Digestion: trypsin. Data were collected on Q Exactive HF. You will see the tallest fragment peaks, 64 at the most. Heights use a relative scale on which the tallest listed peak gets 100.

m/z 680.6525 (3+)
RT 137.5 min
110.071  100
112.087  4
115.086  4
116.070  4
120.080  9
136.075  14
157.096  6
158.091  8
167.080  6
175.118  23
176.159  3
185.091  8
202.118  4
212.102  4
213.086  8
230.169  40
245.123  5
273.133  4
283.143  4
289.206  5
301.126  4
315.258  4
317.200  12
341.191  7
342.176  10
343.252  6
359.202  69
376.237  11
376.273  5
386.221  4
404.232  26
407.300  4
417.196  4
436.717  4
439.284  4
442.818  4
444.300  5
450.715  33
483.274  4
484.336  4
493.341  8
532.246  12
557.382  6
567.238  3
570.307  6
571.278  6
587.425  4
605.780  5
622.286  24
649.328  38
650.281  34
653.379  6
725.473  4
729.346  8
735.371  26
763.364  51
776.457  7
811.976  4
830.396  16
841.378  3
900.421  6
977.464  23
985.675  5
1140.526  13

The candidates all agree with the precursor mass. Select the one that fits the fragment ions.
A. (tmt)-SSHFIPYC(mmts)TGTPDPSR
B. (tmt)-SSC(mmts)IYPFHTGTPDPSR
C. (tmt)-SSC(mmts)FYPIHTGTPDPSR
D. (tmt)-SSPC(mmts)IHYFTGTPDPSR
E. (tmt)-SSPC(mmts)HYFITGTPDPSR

(tmt)-SSPC(mmts)IHYFTGTPDPSR, choice D. The matched b and y ions number 9 for A, 9 for B, 9 for C, 16 for D and 10 for E.

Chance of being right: 0.99
Matched peaks:
m/z 110.071: imm(H)
m/z 112.087: imm(R-NH3)
m/z 120.080: imm(F)
m/z 136.075: imm(Y)
m/z 157.096: internal SP-CO
m/z 158.091: y1-NH3
m/z 167.080: internal SP-H2O
m/z 175.118: y1
m/z 185.091: internal SP
m/z 213.086: internal PD
m/z 230.169: whole tag
m/z 245.123: y2-NH3
m/z 273.133: internal HY-CO
m/z 289.206: a1
m/z 301.126: internal HY
m/z 317.200: b1
m/z 341.191: y3-H2O
m/z 342.176: y3-NH3
m/z 359.202: y3
m/z 376.237: a2
m/z 386.221: b2-H2O
m/z 404.232: b2
m/z 450.715: b6 2+
m/z 483.274: b3-H2O
m/z 532.246: b7 2+
m/z 571.278: y5
m/z 605.780: b8 2+
m/z 622.286: a4
m/z 650.281: b4
m/z 729.346: y7
m/z 735.371: a5
m/z 763.364: b5
m/z 830.396: y8
m/z 841.378: b13 2+
m/z 900.421: b6
m/z 977.464: y9
m/z 1140.526: y10